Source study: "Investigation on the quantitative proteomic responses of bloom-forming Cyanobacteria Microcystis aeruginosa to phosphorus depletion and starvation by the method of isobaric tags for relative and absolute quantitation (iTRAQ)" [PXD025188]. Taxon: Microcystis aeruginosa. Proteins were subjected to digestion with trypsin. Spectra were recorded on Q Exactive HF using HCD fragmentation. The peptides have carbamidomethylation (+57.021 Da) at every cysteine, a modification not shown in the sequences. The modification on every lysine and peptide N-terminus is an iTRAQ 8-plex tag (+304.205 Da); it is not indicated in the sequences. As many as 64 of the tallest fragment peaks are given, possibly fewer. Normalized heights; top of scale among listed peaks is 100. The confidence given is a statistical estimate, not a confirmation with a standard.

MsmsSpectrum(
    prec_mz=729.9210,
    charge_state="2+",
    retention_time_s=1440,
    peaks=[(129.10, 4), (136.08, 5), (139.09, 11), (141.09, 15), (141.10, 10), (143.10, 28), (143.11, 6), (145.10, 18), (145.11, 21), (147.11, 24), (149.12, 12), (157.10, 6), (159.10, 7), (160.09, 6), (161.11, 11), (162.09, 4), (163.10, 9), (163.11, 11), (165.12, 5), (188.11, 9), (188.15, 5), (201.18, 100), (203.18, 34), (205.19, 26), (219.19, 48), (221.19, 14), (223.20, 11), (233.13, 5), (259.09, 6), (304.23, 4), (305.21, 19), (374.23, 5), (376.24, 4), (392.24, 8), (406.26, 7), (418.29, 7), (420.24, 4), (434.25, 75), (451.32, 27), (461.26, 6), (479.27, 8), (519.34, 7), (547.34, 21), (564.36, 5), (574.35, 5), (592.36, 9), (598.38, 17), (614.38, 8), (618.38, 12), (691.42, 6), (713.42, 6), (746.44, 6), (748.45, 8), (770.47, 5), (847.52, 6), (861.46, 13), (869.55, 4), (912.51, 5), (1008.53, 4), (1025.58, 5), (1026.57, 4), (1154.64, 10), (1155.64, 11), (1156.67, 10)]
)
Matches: {"ELAQDFK": "98%"}
Modifications: only the fixed ones; Molecular formula: C52[13C]14H107N15[15N]2O19; Theoretical neutral mass: 1457.8340 Da; Backbone bonds with an ion: 6 of 6; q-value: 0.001; Protein: Transposase (MAE_50670, B0JX02); Location: 53-59; Measured neutral mass: 1457.827 Da; Order not shown by the fragments: none
Annotated peaks: whole tag (305.21) | a1 (406.26) | b1 (434.25) | y1 (451.32) | a2 (519.34) | b2 (547.34) | y2 (598.38) | b3 (618.38) | y3 (713.42) | b4 (746.44) | b5 (861.46) | y5 (912.51) | b6 (1008.53) | y6 (1025.58)